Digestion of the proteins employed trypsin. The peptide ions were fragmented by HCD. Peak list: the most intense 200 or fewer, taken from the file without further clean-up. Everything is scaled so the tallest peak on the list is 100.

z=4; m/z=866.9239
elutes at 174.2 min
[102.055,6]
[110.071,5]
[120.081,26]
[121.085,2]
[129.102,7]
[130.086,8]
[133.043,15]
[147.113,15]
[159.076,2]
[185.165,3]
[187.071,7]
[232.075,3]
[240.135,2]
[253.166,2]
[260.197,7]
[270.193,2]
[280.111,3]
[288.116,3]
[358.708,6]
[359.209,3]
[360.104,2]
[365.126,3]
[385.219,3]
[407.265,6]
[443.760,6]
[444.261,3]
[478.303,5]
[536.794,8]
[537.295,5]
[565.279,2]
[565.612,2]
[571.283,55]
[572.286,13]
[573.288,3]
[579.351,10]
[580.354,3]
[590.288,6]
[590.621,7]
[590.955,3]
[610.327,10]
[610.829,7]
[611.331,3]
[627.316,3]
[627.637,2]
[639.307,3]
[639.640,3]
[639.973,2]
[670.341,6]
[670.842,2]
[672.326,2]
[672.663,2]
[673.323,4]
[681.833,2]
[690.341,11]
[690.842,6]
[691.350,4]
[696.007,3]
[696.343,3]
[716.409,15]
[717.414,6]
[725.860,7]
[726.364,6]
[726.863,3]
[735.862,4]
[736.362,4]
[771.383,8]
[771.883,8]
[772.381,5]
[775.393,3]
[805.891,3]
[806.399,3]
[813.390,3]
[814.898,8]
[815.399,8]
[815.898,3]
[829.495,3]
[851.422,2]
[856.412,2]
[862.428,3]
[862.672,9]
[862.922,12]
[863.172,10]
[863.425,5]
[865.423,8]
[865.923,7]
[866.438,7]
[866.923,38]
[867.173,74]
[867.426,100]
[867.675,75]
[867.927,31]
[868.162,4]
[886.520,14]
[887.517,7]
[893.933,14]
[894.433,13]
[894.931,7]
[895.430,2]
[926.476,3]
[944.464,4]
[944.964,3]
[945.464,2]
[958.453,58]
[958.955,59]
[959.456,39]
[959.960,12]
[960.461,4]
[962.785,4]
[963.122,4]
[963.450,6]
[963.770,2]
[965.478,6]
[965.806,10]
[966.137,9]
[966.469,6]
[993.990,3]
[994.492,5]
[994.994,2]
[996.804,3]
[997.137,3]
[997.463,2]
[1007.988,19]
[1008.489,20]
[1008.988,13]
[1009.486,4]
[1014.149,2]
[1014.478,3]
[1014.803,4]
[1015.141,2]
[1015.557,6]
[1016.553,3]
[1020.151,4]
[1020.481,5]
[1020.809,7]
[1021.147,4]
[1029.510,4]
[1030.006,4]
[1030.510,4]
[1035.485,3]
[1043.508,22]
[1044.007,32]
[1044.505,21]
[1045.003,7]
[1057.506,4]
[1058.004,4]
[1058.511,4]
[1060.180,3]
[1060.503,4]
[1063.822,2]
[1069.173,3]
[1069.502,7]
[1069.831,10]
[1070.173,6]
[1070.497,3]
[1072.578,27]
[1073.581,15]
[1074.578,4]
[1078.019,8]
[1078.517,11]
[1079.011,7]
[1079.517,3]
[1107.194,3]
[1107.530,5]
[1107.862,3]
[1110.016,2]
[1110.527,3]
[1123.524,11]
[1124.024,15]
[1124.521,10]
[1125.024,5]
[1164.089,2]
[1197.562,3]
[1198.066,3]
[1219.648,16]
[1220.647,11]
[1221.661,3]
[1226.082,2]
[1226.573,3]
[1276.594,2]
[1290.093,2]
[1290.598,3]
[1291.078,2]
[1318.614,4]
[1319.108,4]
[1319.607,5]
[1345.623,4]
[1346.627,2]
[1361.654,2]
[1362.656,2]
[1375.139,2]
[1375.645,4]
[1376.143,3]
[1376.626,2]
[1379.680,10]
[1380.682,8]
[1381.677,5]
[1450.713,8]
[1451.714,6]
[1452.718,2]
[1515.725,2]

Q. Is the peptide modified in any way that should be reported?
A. Yes, it carries carbamidomethylation on C10 and carbamidomethylation on C20.

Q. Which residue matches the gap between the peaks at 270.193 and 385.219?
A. The difference is 115.026, which corresponds to aspartate (D), residue mass 115.027.

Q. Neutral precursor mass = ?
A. The neutral mass is 3463.666 Da, from (m/z − 1.00728) × 4.

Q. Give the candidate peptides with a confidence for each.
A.
  LRDADPILRC[Carbamidomethyl]EMASTGEVAC[Carbamidomethyl]FGEGIHTAFLK | secure, 99%

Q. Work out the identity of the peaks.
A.
867.426 → precursor++++ 13C2
867.675 → precursor++++ 13C3
867.173 → precursor++++ 13C
958.955 → b17++ 13C
958.453 → b17++
571.283 → b5
959.456 → b17++ 13C2
866.923 → precursor++++
1044.007 → b19++ 13C
1072.578 → y10
120.081 → F immonium
1043.508 → b19++
1044.505 → b19++ 13C2
1008.489 → b18++ 13C
1007.988 → b18++
1219.648 → y11
1073.581 → y10 13C
1124.024 → b20++ 13C
133.043 → C(cam) immonium
147.113 → y1
716.409 → y6
893.933 → b16++
886.520 → y8
572.286 → b5 13C
894.433 → b16++ 13C
1008.988 → b18++ 13C2
862.922 → precursor-NH3++++ 13C
959.960 → b17++ 13C3
1220.647 → y11 13C
1123.524 → b20++
690.341 → y12++
965.806 → y26+++ 13C
1379.680 → y12
1124.521 → b20++ 13C2
610.327 → y11++
1069.831 → b29+++ 13C2
579.351 → y5
863.172 → precursor-NH3++++ 13C2
966.137 → y26+++ 13C2
862.672 → precursor-NH3++++
771.883 → b13++ 13C
771.383 → b13++
130.086 → y1-NH3
1380.682 → y12 13C
536.794 → y10++
815.399 → b14++ 13C
1450.713 → y13
814.898 → b14++
129.102 → y1-H2O
187.071 → DA internal
610.829 → y11++ 13C
887.517 → y8 13C
725.860 → y13++
1045.003 → b19++ 13C3
260.197 → y2
1069.502 → b29+++ 13C
1020.809 → b28+++ 13C2
894.931 → b16++ 13C2
965.478 → y26+++
717.414 → y6 13C
1451.714 → y13 13C
102.055 → E immonium
358.708 → y6++
1015.557 → y9
690.842 → y12++ 13C
407.265 → y3
726.364 → y13++ 13C
1070.173 → b29+++ 13C3
963.450 → b26+++ 13C2
966.469 → y26+++ 13C3
670.341 → b11++
443.760 → y8++
110.071 → H immonium
478.303 → y4
1020.481 → b28+++ 13C
863.425 → precursor-NH3++++ 13C3
1125.024 → b20++ 13C3
1381.677 → y12 13C2
537.295 → y10++ 13C
772.381 → b13++ 13C2
736.362 → b12++ 13C
1074.578 → y10 13C2
735.862 → b12++
1375.645 → b25++ 13C
1020.151 → b28+++
1009.486 → b18++ 13C3
1021.147 → b28+++ 13C3
963.122 → b26+++ 13C
691.350 → y12++ 13C2
962.785 → b26+++
639.640 → b17+++ 13C
385.219 → b3
1376.143 → b25++ 13C2
1221.661 → y11 13C2
232.075 → AC[Carbamidomethyl] internal
1290.598 → b23++ 13C
815.898 → b14++ 13C2
1069.173 → b29+++
805.891 → b14-H2O++
639.307 → b17+++
775.393 → y14++
1016.553 → y9 13C
829.495 → y7
696.007 → b19+++
580.354 → y5 13C
696.343 → b19+++ 13C
862.428 → precursor-H2O++++
611.331 → y11++ 13C2
365.126 → C[Carbamidomethyl]FG internal
573.288 → b5 13C2
806.399 → b14-H2O++ 13C
444.261 → y8++ 13C
726.863 → y13++ 13C2
359.209 → y6++ 13C
681.833 → y12-NH3++
672.663 → b18+++ 13C
1375.139 → b25++
856.412 → b15-H2O++
159.076 → AS internal
670.842 → b11++ 13C
895.430 → b16++ 13C3
639.973 → b17+++ 13C2
1452.718 → y13 13C2
253.166 → b2-NH3
270.193 → b2
121.085 → F immonium 13C
1290.093 → b23++
672.326 → b18+++

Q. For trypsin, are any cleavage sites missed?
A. It contains 2, located after R2 and R9.

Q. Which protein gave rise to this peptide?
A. Carbamoyl-phosphate synthase [ammonia], mitochondrial (CPS1, P31327), residues 1318 to 1348.

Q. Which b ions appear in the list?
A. b2, b3, b5, b11, b12, b13, b14, b16, b17, b18, b19, b20, b23, b25, b26, b28 and b29.

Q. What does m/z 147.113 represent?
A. mz=147.113; ion=y1; description=the last residue (K), charge 1+